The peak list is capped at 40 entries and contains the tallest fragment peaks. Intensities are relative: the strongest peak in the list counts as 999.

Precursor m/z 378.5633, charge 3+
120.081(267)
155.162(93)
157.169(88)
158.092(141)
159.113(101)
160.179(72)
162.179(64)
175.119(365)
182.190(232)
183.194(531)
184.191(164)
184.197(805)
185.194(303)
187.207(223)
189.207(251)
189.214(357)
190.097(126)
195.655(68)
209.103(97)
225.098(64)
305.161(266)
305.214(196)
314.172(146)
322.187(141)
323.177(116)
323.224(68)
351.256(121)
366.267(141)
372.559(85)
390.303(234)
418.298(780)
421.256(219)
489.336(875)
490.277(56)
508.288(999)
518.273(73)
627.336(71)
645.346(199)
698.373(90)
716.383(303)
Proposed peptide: [TMTpro]-IAHSVFR, 0.99
Formula: C46[13C]7H85N13[15N]2O12 | Calculated monoisotopic mass: 1132.6678 Da | Cleavages seen: 6 of 6 | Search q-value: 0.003 | Protein's organism: Mus musculus
Labelled peaks:
175.119	y1+
322.187	y2+
421.256	y3+
508.288	y4+
645.346	y5+
323.177	y5++
716.383	y6+
418.298	b1+
489.336	b2+
158.092	y1-NH3+
305.161	y2-NH3+
490.277	y4-H2O+
627.336	y5-H2O+
314.172	y5-H2O++
698.373	y6-H2O+
390.303	a1+
372.559	precursor-H2O+++
209.103	int. AH
225.098	int. HS
120.081	F immonium
305.214	whole tag

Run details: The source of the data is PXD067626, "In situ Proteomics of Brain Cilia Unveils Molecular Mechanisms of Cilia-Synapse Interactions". Species sampled: Mus musculus. Recorded for this sample: extract: streptavidin-enriched biotinylated proteins; fraction: fraction 11. The protease used was trypsin. The peptide ions were fragmented by HCD.